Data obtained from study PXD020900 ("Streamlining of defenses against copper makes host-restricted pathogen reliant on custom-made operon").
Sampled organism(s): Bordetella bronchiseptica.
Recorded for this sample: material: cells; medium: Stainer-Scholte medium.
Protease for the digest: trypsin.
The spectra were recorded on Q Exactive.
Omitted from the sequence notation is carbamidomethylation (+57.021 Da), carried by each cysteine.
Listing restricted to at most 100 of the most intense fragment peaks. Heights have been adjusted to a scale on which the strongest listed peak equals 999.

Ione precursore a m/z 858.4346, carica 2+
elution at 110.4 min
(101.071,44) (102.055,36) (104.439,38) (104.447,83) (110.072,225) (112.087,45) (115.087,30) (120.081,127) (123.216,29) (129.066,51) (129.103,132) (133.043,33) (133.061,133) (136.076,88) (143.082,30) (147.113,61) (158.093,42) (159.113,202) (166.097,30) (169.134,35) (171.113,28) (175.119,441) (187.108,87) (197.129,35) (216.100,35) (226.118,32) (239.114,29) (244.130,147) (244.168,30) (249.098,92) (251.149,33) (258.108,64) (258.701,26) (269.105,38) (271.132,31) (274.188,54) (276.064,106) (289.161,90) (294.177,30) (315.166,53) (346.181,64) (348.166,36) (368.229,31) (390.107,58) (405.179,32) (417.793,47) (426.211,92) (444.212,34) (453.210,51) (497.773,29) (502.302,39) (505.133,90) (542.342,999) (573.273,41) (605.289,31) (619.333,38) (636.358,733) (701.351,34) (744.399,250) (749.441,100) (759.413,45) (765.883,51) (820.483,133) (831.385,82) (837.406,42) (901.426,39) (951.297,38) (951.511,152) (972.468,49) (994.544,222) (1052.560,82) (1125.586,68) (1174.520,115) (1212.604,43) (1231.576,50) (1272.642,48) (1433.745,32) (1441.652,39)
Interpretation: SVGAEFMHISDPAAKR, 99%
Elemental formula: C74H118N22O23S
Mass error: +5.0 ppm
Species: Bordetella bronchiseptica
Neutral mass: 1714.855 Da
Order not shown by the fragments: S1-V2, H8-I9, S10-D11, P12-K15
Explained peaks: 101.071 -> internal GA-CO; 102.055 -> imm E; 110.072 -> imm H; 112.087 -> imm R-NH3; 115.087 -> internal AA-CO; 120.081 -> imm F; 129.066 -> internal GA; 143.082 -> internal AA; 158.093 -> y1-NH3; 159.113 -> a2; 175.119 -> y1; 187.108 -> b2; 226.118 -> b3-H2O; 244.130 -> b3; 251.149 -> internal HI; 258.108 -> internal GAE; 269.105 -> internal MH; 315.166 -> b4; 368.229 -> internal PAAK; 405.179 -> internal GAEF; 444.212 -> b5; 453.210 -> internal HISD; 497.773 -> y9^2+; 542.342 -> y5; 573.273 -> b6-H2O; 701.351 -> y12^2+; 744.399 -> y7; 972.468 -> b9; 994.544 -> y9; 1125.586 -> y10; 1174.520 -> b11; 1272.642 -> y11
Further peaks fit a co-eluting peptide: DCNDCTMAIPLHNR [z=2] - 276.064 -> b2; 289.161 -> y2; 390.107 -> b3; 505.133 -> b4; 636.358 -> y5; 749.441 -> y6; 820.483 -> y7; 1212.604 -> y10